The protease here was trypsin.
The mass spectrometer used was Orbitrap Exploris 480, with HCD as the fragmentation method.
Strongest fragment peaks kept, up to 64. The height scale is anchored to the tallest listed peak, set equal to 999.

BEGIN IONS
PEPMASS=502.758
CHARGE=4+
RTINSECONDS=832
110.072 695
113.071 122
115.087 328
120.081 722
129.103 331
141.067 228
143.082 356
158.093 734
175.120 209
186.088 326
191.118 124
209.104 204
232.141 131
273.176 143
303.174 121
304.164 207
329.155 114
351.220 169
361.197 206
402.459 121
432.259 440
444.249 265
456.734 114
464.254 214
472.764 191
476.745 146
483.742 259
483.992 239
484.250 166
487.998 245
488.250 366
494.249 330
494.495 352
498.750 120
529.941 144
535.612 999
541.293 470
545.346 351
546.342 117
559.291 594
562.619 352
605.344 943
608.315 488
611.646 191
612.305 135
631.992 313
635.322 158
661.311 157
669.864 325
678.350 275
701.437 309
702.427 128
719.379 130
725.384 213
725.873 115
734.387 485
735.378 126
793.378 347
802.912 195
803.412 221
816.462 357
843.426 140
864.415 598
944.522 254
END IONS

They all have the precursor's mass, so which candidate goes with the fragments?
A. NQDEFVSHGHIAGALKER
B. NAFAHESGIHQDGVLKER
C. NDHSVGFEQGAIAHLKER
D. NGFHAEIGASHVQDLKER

Choice B, NAFAHESGIHQDGVLKER. How many b and y ions match? 6 for A, 20 for B, 6 for C and 7 for D.

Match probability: 99%
Peaks accounted for: 175.120 (y1), 304.164 (y2), 432.259 (y3), 545.346 (y4), 273.176 (y4(2+)), 701.437 (y6), 351.220 (y6(2+)), 816.462 (y7), 944.522 (y8), 472.764 (y8(2+)), 541.293 (y9(2+)), 361.197 (y9(3+)), 669.864 (y12(2+)), 734.387 (y13(2+)), 802.912 (y14(2+)), 535.612 (y14(3+)), 559.291 (y15(3+)), 608.315 (y16(3+)), 631.992 (y17(3+)), 186.088 (b2), 464.254 (y8-17(2+)), 725.384 (y13-18(2+)), 725.873 (y13-17(2+)), 158.093 (a2), 209.104 (int(AH)), 110.072 (imm(H)), 120.081 (imm(F)), 803.412 (y14(2+)+i)